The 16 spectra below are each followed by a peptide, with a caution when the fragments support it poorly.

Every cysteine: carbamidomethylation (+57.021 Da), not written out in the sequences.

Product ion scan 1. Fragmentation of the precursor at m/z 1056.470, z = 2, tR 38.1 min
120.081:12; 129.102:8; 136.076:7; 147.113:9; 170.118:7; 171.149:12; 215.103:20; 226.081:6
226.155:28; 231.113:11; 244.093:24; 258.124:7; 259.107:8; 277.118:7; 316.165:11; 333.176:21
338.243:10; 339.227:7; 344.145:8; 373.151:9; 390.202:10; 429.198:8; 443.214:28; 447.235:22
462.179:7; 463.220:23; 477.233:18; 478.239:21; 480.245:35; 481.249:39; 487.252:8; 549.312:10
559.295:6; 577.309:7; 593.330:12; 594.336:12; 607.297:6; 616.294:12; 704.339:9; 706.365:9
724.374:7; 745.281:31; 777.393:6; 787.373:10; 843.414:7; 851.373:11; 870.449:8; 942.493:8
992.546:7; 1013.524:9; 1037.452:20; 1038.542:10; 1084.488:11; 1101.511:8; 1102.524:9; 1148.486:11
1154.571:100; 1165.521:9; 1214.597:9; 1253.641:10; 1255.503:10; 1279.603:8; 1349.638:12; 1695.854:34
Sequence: QFNENEAIQWM[Oxidation]QENWK as its M+1 isotope
Confidence in the match: 90%
Formula: C93H131N25O30S
Calculated monoisotopic mass: 2109.9214 Da
Bonds covered: 7 of 15
Protein match: Very long chain fatty acid elongase 6 (Elovl6, Q920L5)
Organism: Mus musculus
Observed mass: 2110.925 Da (M+1 peak)
Fragment matches: 120.081 F immonium, 129.102 y1-18, 147.113 y1, 258.124 b2-18, 259.107 b2-17, 316.165 y2-17, 373.151 b3-17, 447.235 y3, 462.179 int QWM[Oxidation], 704.339 y5, 745.281 b6-17, 787.373 y6-64, 851.373 y6, 1037.452 y7, 1101.511 y8-64, 1102.524 y8-64 isotope, 1148.486 y8-17, 1165.521 y8, 1214.597 y9-64, 1349.638 y10

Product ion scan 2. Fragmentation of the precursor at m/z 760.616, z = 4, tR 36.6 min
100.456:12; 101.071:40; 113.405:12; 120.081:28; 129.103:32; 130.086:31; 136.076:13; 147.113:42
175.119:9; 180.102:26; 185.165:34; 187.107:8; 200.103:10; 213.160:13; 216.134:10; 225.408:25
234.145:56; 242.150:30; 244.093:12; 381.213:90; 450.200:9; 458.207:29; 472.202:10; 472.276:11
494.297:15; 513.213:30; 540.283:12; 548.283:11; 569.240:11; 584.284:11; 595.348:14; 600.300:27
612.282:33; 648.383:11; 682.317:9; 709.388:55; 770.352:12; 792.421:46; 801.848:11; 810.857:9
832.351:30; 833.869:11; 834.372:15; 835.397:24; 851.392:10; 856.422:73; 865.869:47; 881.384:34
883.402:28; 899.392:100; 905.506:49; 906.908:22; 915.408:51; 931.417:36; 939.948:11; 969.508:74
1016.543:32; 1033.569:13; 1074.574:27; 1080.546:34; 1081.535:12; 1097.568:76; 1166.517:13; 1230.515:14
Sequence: LMDHVGTEPSM[Dioxidation]KEDQVIQLM[Oxidation]NTIFSK
Confidence in the match: 80%
Also possible: other 20%
Observed mass: 3038.435 Da
Fragment matches: 101.071 Q immonium, 120.081 F immonium, 129.103 y1-18, 130.086 y1-17, 147.113 y1, 185.165 int VI-28, 213.160 int VI, 216.134 y2-18, 234.145 y2, 242.150 int IQ, 244.093 int DQ, 381.213 y3, 472.202 int EDQV, 494.297 y4, 540.283 y9-18^2+, 595.348 y5, 709.388 y6, 792.421 y7-64, 801.848 b14^2+, 856.422 y7, 865.869 b15^2+, 883.402 b8, 905.506 y8-64, 915.408 b16^2+, 969.508 y8, 1033.569 y9-64, 1080.546 y9-17, 1097.568 y9, 1230.515 b11

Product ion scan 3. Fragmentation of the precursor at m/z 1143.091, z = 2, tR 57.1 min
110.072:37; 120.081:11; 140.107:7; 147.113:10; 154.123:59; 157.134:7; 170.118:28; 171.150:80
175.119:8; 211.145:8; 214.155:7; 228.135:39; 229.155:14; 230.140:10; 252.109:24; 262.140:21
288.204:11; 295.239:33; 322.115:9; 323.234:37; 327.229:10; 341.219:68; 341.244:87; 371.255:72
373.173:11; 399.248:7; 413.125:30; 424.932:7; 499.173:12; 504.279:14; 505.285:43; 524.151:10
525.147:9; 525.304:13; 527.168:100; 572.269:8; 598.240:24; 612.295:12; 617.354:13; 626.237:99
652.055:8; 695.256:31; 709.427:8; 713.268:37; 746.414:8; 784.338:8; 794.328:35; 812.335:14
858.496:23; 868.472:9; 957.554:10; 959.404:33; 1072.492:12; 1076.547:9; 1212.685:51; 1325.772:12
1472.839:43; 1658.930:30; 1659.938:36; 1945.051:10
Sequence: DCHNVSVFLAPSVLQLLEDK as its M+1 isotope
Confidence in the match: 99%
Formula: C101H162N26O32S
Calculated monoisotopic mass: 2283.1569 Da
Bonds covered: 12 of 19
Protein match: Adenine nucleotide translocase lysine N-methyltransferase (Antkmt, Q501J2)
Organism: Mus musculus
Observed mass: 2284.167 Da (M+1 peak)
Fragment matches: 110.072 H immonium, 120.081 F immonium, 147.113 y1, 252.109 int HN, 262.140 y2, 341.219 int VLQ, 373.173 y3-18, 413.125 b3, 499.173 a4, 525.304 int PSVLQ, 527.168 b4, 572.269 b10^2+, 598.240 a5, 617.354 y5, 626.237 b5, 695.256 b6-18, 713.268 b6, 784.338 a7, 794.328 b7-18, 812.335 b7, 858.496 y7, 959.404 b8, 1072.492 b9, 1212.685 y11, 1325.772 y12, 1472.839 y13, 1658.930 y15, 1659.938 y15 isotope

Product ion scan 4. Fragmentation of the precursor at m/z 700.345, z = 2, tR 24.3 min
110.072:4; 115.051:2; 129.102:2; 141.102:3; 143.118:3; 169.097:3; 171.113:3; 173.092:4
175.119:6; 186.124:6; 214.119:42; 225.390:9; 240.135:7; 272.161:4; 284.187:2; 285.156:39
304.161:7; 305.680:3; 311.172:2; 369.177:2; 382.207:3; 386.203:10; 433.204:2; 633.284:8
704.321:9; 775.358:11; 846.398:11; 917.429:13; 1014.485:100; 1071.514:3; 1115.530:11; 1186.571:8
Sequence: [Carbamyl]-AVATPAAAAAEEER
Confidence in the match: 85%
Also possible: other 15%
Formula: C57H94N18O23
Calculated monoisotopic mass: 1398.6739 Da
Bonds covered: 12 of 13
Protein match: Large neutral amino acids transporter small subunit 1 (Slc7a5, Q9Z127)
Organism: Mus musculus
Observed mass: 1398.675 Da
Fragment matches: 115.051 b1, 141.102 int PA-28, 143.118 int VA-28, 169.097 int PA, 171.113 int VA, 173.092 int AT, 175.119 y1, 186.124 a2, 214.119 b2, 240.135 int PAA, 272.161 int VAT, 285.156 b3, 304.161 y2, 311.172 int PAAA, 382.207 int PAAAA, 386.203 b4, 433.204 y3, 633.284 y5, 704.321 y6, 775.358 y7, 846.398 y8, 917.429 y9, 1014.485 y10, 1115.530 y11, 1186.571 y12

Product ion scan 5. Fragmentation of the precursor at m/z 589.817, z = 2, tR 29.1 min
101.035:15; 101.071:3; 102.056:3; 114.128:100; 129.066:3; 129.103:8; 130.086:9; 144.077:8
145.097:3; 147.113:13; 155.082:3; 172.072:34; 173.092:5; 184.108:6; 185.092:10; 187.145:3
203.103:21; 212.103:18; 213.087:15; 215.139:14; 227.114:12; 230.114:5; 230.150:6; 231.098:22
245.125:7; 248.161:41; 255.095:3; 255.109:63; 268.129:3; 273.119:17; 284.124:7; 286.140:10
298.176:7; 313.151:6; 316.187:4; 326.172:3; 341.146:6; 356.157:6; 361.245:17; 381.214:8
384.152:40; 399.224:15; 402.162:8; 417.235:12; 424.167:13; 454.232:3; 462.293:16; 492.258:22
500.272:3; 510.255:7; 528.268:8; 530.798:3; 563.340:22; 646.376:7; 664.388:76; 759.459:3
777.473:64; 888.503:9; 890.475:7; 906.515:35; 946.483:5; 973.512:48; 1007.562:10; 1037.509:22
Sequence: [Carbamyl]-GATEITTTITK
Confidence in the match: 90%
Formula: C49H87N13O20
Calculated monoisotopic mass: 1177.6190 Da
Bonds covered: 10 of 10
Protein match: Alpha-2-macroglobulin (A2M, Q7SIH1)
Organism: Bos taurus
Observed mass: 1177.619 Da
Fragment matches: 101.035 b1, 102.056 E immonium, 129.103 y1-18, 130.086 y1-17, 144.077 a2, 145.097 int AT-28, 147.113 y1, 155.082 int AT-18, 172.072 b2, 173.092 int AT, 185.092 int TT-18, 187.145 int IT-28, 203.103 int TT, 213.087 int TE-18, 215.139 int IT, 230.150 y2-18, 231.098 int TE, 245.125 a3, 248.161 y2, 255.109 b3-18, 273.119 b3, 298.176 int ITT-18, 316.187 int ITT, 361.245 y3, 384.152 b4-18, 402.162 b4, 417.235 int ITTT, 462.293 y4, 530.798 y10-18^2+, 563.340 y5, 646.376 y6-18, 664.388 y6, 759.459 y7-18, 777.473 y7, 888.503 y8-18, 906.515 y8, 1007.562 y9

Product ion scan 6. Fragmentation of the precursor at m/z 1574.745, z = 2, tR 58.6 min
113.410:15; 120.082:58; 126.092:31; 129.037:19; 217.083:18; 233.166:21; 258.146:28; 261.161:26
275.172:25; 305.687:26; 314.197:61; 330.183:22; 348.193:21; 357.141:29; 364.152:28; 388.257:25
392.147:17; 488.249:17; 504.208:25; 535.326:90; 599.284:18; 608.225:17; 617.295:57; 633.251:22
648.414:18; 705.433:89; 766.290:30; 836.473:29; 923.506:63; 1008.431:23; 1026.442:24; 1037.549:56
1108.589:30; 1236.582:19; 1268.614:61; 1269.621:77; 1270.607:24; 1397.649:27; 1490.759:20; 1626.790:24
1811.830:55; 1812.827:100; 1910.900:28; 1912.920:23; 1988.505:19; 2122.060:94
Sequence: LFSASEFEDPIVGEDIECANSMGLFLQK as its M+2 isotope
Confidence in the match: 99%
Formula: C139H212N32O47S2
Calculated monoisotopic mass: 3145.4624 Da
Bonds covered: 16 of 27
Observed mass: 3147.475 Da (M+2 peak)
Fragment matches: 120.082 F immonium, 217.083 int SE, 233.166 a2, 258.146 y2-17, 261.161 b2, 275.172 y2, 330.183 b3-18, 348.193 b3, 364.152 int SEF, 388.257 y3, 392.147 int FED, 488.249 b5-18, 535.326 y4, 617.295 b6-18, 648.414 y5, 705.433 y6, 836.473 y7, 923.506 y8, 1008.431 b9-18, 1026.442 b9, 1037.549 y9, 1108.589 y10, 1236.582 b11, 1268.614 y11, 1269.621 y11 isotope, 1397.649 y12, 1811.830 y16, 1812.827 y16 isotope, 1910.900 y17

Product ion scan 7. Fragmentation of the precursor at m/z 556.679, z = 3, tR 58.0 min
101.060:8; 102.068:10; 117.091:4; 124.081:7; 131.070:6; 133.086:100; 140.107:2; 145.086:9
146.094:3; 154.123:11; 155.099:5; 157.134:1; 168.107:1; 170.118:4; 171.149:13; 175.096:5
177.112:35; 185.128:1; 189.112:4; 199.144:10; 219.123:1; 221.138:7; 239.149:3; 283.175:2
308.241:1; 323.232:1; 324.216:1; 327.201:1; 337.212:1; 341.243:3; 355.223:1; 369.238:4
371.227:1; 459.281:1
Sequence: unidentified
Observed mass: 1667.015 Da

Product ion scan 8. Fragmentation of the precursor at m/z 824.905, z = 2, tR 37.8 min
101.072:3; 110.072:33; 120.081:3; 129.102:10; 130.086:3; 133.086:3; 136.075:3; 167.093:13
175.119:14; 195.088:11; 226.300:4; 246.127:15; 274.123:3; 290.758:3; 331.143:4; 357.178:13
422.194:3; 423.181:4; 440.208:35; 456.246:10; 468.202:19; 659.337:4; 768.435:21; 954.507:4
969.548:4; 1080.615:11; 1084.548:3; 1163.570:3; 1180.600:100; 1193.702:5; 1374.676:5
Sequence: CLGHPEEFYNLLR as its M+1 isotope
Confidence in the match: 85%
Also possible: other 15%
Formula: C74H110N20O21S
Calculated monoisotopic mass: 1646.7875 Da
Bonds covered: 5 of 12
Observed mass: 1647.795 Da (M+1 peak)
Fragment matches: 110.072 H immonium, 120.081 F immonium, 136.075 Y immonium, 167.093 int GH-28, 175.119 y1, 195.088 int GH, 246.127 a2, 274.123 b2, 331.143 b3, 440.208 a4, 468.202 b4, 659.337 y10^2+, 954.507 y7, 1163.570 y9-17, 1180.600 y9, 1374.676 y11

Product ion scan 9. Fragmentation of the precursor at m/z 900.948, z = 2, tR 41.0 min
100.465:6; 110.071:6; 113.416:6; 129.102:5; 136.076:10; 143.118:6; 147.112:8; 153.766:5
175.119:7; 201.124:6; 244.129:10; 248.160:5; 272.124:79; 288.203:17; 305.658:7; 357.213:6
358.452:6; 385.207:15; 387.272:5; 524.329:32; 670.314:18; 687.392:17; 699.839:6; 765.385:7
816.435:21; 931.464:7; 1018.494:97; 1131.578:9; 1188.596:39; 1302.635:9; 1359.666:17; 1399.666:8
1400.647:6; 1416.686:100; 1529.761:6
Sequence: [Carbamyl]-DILGGNGISDEYHVIR
Confidence in the match: 90%
Formula: C77H121N23O27
Calculated monoisotopic mass: 1799.8802 Da
Bonds covered: 14 of 15
Protein match: Glutaryl-CoA dehydrogenase, mitochondrial (Gcdh, Q60759)
Organism: Mus musculus
Observed mass: 1799.881 Da
Fragment matches: 110.071 H immonium, 136.076 Y immonium, 175.119 y1, 201.124 int IS, 244.129 a2, 272.124 b2, 288.203 y2, 357.213 a3, 385.207 b3, 387.272 y3, 524.329 y4, 670.314 b7, 687.392 y5, 699.839 y13-18^2+, 765.385 y14^2+, 816.435 y6, 931.464 y7, 1018.494 y8, 1131.578 y9, 1188.596 y10, 1302.635 y11, 1359.666 y12, 1399.666 y13-17, 1416.686 y13, 1529.761 y14

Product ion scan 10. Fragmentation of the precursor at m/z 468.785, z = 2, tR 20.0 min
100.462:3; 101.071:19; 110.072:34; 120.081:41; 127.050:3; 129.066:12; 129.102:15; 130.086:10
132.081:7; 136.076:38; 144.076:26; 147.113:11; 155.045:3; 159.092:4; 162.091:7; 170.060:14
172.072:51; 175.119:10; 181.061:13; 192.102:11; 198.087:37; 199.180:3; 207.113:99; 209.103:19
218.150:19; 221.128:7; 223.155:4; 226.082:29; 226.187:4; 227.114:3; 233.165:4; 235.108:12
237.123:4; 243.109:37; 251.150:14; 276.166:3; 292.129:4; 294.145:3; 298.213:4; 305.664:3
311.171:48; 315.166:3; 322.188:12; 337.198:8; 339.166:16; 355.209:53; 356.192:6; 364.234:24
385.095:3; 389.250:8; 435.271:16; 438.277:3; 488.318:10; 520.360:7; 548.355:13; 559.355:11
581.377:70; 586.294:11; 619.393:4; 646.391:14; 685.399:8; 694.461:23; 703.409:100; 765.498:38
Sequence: [Carbamyl]-QAILLHAK
Confidence in the match: 80%
Also possible: other 20%
Observed mass: 935.555 Da
Fragment matches: 101.071 Q immonium, 110.072 H immonium, 129.102 y1-18, 130.086 y1-17, 144.076 a1, 147.113 y1, 172.072 b1, 218.150 y2, 226.082 b2-17, 243.109 b2, 298.213 int AIL, 322.188 int LHA, 337.198 y3-18, 339.166 b3-17, 355.209 y3, 356.192 b3, 364.234 int LLH, 435.271 int LLHA, 581.377 y5, 694.461 y6, 765.498 y7

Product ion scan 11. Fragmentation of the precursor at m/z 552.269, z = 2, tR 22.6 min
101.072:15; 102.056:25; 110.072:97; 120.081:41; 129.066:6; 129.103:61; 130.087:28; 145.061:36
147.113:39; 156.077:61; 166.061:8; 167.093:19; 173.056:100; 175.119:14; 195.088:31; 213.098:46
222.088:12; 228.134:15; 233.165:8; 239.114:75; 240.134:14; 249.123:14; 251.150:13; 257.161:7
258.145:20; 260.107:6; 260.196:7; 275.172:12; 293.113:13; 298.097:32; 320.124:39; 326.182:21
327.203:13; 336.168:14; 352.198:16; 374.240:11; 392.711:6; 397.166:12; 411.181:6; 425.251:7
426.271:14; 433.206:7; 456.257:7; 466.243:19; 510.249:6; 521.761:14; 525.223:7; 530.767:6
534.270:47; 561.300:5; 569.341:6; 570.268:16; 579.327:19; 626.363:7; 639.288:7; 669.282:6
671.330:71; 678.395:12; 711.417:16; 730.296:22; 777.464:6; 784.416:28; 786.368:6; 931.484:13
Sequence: [Carbamyl]-EFLHCVQK
Confidence in the match: 90%
Formula: C48H74N14O14S
Calculated monoisotopic mass: 1102.5230 Da
Bonds covered: 7 of 7
Protein match: Carnitine O-palmitoyltransferase 2, mitochondrial (Cpt2, P52825)
Organism: Mus musculus
Observed mass: 1102.523 Da
Fragment matches: 101.072 Q immonium, 102.056 E immonium, 110.072 H immonium, 120.081 F immonium, 129.103 y1-18, 130.087 y1-17, 145.061 a1, 147.113 y1, 173.056 b1, 228.134 int VQ, 251.150 int LH, 257.161 y2-18, 258.145 y2-17, 260.107 int CV, 275.172 y2, 298.097 int HC, 320.124 b2, 336.168 y5^2+, 374.240 y3, 392.711 y6^2+, 397.166 int HCV, 411.181 int LHC, 433.206 b3, 466.243 y7^2+, 510.249 int LHCV, 525.223 int HCVQ, 534.270 y4, 570.268 b4, 671.330 y5, 730.296 b5, 784.416 y6, 931.484 y7

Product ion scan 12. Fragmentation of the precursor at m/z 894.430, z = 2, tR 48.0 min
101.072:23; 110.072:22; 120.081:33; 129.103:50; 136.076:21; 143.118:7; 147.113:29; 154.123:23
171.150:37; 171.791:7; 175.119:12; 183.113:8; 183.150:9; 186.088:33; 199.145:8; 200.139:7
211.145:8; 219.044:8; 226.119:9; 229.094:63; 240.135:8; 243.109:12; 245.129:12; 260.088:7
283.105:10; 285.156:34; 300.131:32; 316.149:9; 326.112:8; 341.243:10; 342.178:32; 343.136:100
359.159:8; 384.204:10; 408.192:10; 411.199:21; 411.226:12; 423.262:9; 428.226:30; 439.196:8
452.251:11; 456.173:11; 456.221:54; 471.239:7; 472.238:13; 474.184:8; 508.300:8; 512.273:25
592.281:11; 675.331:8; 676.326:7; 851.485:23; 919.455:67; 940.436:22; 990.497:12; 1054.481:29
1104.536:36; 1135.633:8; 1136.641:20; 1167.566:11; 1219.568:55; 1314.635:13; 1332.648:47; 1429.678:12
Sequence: [Carbamyl]-GQNILDGGAPFYTTYK
Confidence in the match: 85%
Also possible: other 15%
Formula: C81H118N20O26
Calculated monoisotopic mass: 1786.8526 Da
Bonds covered: 11 of 15
Protein match: Alpha-methylacyl-CoA racemase (Amacr, O09174)
Organism: Mus musculus
Observed mass: 1786.845 Da
Fragment matches: 101.072 Q immonium, 120.081 F immonium, 129.103 y1-18, 136.076 Y immonium, 147.113 y1, 186.088 int GGA, 226.119 int GAP, 229.094 b2, 243.109 int QN, 245.129 int PF, 326.112 b3-17, 343.136 b3, 408.192 int PFY, 411.226 y3, 428.226 a4, 439.196 b4-17, 456.221 b4, 512.273 y4, 675.331 y5, 919.455 y7, 990.497 y8, 1104.536 y10, 1219.568 y11, 1314.635 y12-18, 1332.648 y12

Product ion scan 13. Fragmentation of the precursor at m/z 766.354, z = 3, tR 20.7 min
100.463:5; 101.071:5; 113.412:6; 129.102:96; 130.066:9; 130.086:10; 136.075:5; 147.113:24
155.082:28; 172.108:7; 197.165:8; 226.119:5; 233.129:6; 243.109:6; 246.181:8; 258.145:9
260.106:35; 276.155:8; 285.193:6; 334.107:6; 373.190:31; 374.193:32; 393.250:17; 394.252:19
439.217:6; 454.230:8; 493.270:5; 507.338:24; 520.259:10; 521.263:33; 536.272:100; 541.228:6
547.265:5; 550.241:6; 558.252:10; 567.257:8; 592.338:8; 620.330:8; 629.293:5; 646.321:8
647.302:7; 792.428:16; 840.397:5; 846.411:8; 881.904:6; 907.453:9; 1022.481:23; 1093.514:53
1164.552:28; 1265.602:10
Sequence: [Carbamyl]-KLGEM[Oxidation]WNNTAADDKQPYEK
Confidence in the match: 90%
Formula: C98H149N27O35S
Calculated monoisotopic mass: 2296.0430 Da
Bonds covered: 13 of 18
Protein match: High mobility group protein B1 (Hmgb1, P63158)
Organism: Mus musculus
Observed mass: 2296.040 Da
Fragment matches: 101.071 Q immonium, 129.102 y1-18, 130.066 y2-17^2+, 130.086 y1-17, 136.075 Y immonium, 147.113 y1, 172.108 b1, 226.119 int QP, 258.145 y2-18, 276.155 y2, 285.193 b2, 334.107 int GEM[Oxidation], 439.217 y3, 454.230 y7^2+, 536.272 y4, 547.265 y9^2+, 558.252 b9-18^2+, 567.257 b9^2+, 629.293 b11-18^2+, 646.321 y5-18, 647.302 y5-17, 792.428 y6, 840.397 y14^2+, 907.453 y7, 1022.481 y8, 1093.514 y9, 1164.552 y10, 1265.602 y11

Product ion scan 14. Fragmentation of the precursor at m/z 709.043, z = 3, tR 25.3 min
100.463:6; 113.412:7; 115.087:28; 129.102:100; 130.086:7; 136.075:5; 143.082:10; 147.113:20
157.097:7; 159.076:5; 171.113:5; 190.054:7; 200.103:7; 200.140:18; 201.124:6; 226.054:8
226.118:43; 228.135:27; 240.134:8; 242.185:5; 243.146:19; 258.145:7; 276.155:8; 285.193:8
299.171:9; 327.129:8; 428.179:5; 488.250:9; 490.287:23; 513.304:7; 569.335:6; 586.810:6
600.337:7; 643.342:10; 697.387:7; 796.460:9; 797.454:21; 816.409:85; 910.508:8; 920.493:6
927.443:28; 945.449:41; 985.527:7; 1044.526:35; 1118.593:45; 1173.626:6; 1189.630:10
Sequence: not identified
Observed mass: 2124.107 Da

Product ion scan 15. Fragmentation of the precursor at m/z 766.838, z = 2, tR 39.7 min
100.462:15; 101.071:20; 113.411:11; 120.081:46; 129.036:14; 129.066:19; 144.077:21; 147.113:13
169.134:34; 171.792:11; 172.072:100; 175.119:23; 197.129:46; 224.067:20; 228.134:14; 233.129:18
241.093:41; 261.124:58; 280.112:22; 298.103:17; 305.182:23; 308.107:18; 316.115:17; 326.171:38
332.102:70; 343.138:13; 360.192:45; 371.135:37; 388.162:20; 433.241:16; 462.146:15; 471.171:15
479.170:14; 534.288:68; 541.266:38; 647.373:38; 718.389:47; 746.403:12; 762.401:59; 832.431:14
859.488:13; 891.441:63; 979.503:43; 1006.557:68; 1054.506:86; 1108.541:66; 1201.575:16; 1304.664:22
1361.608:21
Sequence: [Carbamyl]-QCFYEDITQGTK
Confidence in the match: 90%
Formula: C65H97N17O24S
Calculated monoisotopic mass: 1531.6613 Da
Bonds covered: 10 of 11
Protein match: Transmembrane emp24 domain-containing protein 7 (Tmed7, D3YZZ5)
Organism: Mus musculus
Observed mass: 1531.661 Da
Fragment matches: 101.071 Q immonium, 120.081 F immonium, 144.077 a1, 147.113 y1, 172.072 b1, 280.112 int CF-28, 305.182 y3, 308.107 int CF, 332.102 b2, 433.241 y4, 462.146 b3-17, 471.171 int CFY, 479.170 b3, 534.288 y5, 647.373 y6, 762.401 y7, 891.441 y8, 1054.506 y9, 1201.575 y10, 1361.608 y11

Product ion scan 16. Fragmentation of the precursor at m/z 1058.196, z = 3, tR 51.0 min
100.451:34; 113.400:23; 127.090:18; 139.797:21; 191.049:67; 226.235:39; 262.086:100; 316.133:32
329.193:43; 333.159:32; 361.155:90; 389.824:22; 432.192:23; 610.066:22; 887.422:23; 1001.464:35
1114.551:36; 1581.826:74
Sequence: [Carbamyl]-M[Oxidation]AVAAQEGDAHPLGALPVGTLINNVESEPGR
Confidence in the match: 40%
Also possible: other 60%
Observed mass: 3171.566 Da
Fragment matches: 191.049 b1, 262.086 b2, 329.193 y3, 333.159 a3, 361.155 b3, 432.192 b4, 887.422 y8, 1001.464 y9, 1114.551 y10, 1581.826 y15

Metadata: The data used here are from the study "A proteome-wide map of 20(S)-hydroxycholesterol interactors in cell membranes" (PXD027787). Derived from Mus musculus. A biotinylated, photoreactive chemoproteomics probe mimicking the osteogenic oxysterol 20(S)-hydroxycholesterol was used to map its protein interactors in membranes of living mouse fibroblasts. Probe pulldowns with competition by 20(S)-hydroxycholesterol and related sterols were quantified by TMT multiplexing or label-free analysis. The sample: strain: NIH3T3; material: cell lysate; extract: biotinylated 20(S)-hydroxycholesterol probe pulldown. Protease: trypsin. Fragmentation = HCD.